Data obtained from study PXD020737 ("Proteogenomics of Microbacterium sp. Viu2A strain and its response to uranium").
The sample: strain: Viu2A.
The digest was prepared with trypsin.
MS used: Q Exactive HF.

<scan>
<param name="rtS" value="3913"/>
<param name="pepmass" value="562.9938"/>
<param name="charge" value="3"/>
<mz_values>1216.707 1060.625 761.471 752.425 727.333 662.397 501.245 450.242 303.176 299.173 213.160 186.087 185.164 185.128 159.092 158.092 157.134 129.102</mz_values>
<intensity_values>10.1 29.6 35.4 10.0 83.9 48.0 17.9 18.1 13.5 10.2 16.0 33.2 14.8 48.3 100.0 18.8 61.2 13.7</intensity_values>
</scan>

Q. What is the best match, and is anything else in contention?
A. {"LANATGVGNKVVLFGAR": 0.99}

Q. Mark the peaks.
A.
y3	303.176
y4	450.242
y6	662.397
y7	761.471
y10	1060.625
y12	1216.707
b2	185.128
b3	299.173
y1-NH3	158.092
a2	157.134
int. VL-CO	185.164
int. AN	186.087
int. VL	213.160

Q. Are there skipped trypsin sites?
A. 1, on the C-terminal side of K10.

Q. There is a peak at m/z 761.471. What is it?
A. m/z 761.471 = y7; the last 7 residues (VVLFGAR), charge 1+.